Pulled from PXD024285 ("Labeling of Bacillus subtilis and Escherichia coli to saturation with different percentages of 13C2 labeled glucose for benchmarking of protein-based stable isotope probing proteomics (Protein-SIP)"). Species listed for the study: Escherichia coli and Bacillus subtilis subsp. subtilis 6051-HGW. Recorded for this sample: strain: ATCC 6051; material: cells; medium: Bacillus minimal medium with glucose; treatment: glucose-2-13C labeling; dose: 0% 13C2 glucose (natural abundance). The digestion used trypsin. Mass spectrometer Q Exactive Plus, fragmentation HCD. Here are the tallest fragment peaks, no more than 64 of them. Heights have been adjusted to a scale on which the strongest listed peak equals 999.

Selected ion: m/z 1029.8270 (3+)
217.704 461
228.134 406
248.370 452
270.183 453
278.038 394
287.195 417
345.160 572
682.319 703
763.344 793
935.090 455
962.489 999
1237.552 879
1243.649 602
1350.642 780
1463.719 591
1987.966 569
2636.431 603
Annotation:
int. VQ 228.134
b3 345.160
b12²⁺ 763.344
y9 962.489
y11 1237.552
y12 1350.642
y13 1463.719
y17 1987.966
Proposed sequence: NMVQELKQEFDYVIIDC(cam)PAGIEQGYK
Confidence: 90%
Mods: carbamidomethylation on C17; Chemical formula: C137H211N33O44S2; Precursor error: -4.4 ppm; Source protein: Septum site-determining protein MinD (minD, Q01464); Residues: 105-130; Precursor neutral mass: 3086.459 Da; Order taken from the database: N1-V3, Q4-E9, F10-Y12, D16-C17, P18-K26